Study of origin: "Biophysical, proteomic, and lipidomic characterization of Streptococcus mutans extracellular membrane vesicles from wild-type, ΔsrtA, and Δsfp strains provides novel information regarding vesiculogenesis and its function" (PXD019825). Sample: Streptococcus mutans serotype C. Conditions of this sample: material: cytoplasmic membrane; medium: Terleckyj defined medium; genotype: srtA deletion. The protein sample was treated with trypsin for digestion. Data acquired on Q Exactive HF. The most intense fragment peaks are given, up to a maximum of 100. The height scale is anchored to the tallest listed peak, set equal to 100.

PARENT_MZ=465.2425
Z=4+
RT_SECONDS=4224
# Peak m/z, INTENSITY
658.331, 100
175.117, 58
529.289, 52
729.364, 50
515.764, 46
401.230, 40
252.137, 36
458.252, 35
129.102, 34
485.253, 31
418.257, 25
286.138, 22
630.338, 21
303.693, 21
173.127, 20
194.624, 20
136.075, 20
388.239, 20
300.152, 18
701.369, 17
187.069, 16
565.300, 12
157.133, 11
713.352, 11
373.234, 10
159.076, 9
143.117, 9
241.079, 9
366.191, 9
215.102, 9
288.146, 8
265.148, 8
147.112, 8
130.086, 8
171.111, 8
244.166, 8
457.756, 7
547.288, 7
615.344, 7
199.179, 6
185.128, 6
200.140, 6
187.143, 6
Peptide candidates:
1. VAVVC(cam)TTGRGTAHMIER	90%
Modifications: carbamidomethylation on C5
Theoretical neutral mass: 1856.9349 Da
Backbone bonds with an ion: 4 of 16
Protein: PTS sugar transporter subunit IIA (IGS65_006305, A0AAX1K1E5)
Protein positions: 386-402
Precursor neutral mass: 1856.941 Da
Stretches of unproven order: V1-A2, V3-C5, T7-E16
Assignments: 175.117 [y1], 529.289 [b5], 630.338 [b6], 713.352 [b7-H2O], 143.117 [a2], 171.111 [b2]